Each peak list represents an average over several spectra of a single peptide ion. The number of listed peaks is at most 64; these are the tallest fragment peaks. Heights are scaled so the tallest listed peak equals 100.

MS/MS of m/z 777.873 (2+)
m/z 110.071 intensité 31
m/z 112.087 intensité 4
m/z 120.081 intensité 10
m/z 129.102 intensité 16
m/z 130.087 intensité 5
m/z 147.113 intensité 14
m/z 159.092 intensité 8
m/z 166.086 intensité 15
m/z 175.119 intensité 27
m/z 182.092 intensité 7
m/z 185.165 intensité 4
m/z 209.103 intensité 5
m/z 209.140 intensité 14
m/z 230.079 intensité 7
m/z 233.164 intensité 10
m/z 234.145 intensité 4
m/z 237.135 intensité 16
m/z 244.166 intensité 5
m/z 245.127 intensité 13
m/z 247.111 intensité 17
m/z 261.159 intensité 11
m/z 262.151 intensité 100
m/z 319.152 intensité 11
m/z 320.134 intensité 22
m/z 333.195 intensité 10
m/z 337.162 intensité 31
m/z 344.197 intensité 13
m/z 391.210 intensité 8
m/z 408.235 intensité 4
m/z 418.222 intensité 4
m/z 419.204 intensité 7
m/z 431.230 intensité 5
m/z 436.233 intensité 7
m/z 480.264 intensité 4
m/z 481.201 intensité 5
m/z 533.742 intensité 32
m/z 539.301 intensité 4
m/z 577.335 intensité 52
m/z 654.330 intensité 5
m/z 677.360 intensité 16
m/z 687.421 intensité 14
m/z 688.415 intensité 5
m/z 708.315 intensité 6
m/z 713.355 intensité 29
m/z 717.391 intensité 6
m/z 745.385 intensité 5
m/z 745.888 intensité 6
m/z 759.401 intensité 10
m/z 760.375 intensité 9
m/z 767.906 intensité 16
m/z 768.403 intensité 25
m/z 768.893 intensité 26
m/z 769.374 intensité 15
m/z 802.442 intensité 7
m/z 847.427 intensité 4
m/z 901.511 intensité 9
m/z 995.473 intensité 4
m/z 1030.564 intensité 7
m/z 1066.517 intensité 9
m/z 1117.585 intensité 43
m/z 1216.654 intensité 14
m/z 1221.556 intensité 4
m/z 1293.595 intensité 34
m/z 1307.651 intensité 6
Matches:
  FLIDSRDTETDSR (strong)
Calculated monoisotopic mass: 1553.7322 Da | Explained intensity: 28% | Backbone bonds with an ion: 5 of 12 | Protein: Succinate dehydrogenase iron-sulfur subunit (sdhB, P07014) | Location: 181-193 | Species: Escherichia coli | Order not fixed by the main ion series: F1-L2, I3-D4, S5-D7, T8-D11
Interpreted peaks: [(262.151, "y2"), (1293.595, "b11"), (533.742, "y9++"), (175.119, "y1"), (245.127, "y2-NH3"), (261.159, "b2"), (120.081, "imm(F)"), (233.164, "a2"), (708.315, "y6"), (847.427, "b7"), (112.087, "imm(R-NH3)")]

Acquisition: Taxon: Escherichia coli. Spectra were acquired by HCD fragmentation.